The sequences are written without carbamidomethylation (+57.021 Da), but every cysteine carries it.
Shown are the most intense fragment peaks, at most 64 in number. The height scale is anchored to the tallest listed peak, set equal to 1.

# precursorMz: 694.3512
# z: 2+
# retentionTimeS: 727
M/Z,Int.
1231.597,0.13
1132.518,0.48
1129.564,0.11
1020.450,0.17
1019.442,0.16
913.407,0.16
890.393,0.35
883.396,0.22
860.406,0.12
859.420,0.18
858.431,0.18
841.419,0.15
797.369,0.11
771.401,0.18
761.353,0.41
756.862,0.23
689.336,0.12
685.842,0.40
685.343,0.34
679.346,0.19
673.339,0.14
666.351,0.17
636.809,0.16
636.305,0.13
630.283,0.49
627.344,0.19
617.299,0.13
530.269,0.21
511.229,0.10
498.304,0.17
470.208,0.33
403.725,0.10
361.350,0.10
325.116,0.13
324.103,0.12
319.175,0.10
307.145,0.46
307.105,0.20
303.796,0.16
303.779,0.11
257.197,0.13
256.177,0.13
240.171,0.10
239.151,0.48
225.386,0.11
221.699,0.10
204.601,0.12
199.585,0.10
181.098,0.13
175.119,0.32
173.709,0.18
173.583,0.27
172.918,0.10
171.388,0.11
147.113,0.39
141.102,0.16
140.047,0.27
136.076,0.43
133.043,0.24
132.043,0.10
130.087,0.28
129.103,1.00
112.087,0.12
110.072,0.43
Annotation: 112.087 is R-NH3 immonium, 175.119 is y1+, 239.151 is b2-NH3+, 256.177 is b2+, 319.175 is y3+, 498.304 is b4+, 530.269 is y5+, 617.299 is y6+, 627.344 is b5+, 636.305 is y12-NH3++, 636.809 is y12-NH3++ M+1, 666.351 is b6-H2O+, 685.343 is prec-H2O++, 685.842 is prec-NH3++, 761.353 is y8+, 771.401 is b7+, 858.431 is b8+, 890.393 is y9+, 1019.442 is y10+, 1020.450 is y10+ M+1, 1132.518 is y11+
Top hit: VRLEEGSSPNSGR, probability 99%
Mods: none | Molecular formula: C55H94N20O22 | Calculated mass: 1386.6852 Da | Mass error: +1.9 ppm | Intensity explained: 36% | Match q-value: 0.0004 | Precursor neutral mass: 1386.688 Da

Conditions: Species of origin: Actinia fragacea. The sample: extract: SDT buffer protein extract, trypsin digest. The sample was digested using trypsin. Instrument and fragmentation method: Q Exactive HF, HCD.